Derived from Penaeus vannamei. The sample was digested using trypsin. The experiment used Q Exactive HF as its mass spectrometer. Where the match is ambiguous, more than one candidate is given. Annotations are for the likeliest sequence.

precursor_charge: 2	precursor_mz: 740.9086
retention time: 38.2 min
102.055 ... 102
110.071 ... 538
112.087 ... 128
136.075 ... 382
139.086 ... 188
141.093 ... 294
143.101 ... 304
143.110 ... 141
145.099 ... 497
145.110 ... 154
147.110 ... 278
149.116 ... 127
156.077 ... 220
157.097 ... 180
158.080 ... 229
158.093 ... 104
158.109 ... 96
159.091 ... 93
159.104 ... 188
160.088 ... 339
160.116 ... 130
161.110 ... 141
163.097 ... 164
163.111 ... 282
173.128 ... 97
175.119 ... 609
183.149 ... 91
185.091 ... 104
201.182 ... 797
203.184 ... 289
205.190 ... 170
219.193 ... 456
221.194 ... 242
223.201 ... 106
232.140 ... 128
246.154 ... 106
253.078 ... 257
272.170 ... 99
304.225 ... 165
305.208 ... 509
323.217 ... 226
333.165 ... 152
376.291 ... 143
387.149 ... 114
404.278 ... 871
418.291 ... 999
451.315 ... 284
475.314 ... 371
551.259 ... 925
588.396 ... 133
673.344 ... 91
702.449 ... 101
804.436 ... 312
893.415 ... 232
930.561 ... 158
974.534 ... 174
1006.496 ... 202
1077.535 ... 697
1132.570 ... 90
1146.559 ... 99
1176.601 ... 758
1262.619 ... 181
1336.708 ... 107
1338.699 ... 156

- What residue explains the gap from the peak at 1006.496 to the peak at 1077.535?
  The gap is 71.039, which matches alanine (A), residue mass 71.037.

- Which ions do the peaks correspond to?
  175.119 is y(1) +R, 551.259 is y(5), 893.415 is y(8) +NID, 1006.496 is y(9) +I, 1077.535 is y(10) +A, 404.278 is b(1) +(itraq8)-V, 475.314 is b(2) +A, 588.396 is b(3) +I, 702.449 is b(4) +N, 930.561 is b(6) +ID, 158.093 is y(1)-NH3, 376.291 is a(1), 112.087 is immonium R-NH3

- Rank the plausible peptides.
  (itraq8)-VAINIDTGMSR
Probability correct: 0.99

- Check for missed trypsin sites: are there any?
  None present.

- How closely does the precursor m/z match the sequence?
  The calculated value is m/z 740.9084, and the resulting error is +0.3 ppm.

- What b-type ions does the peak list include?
  b1, b2, b3, b4 and b6.

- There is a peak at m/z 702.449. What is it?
  mz=702.449; ion=b(4); description=the first 4 residues (VAIN), charge 1+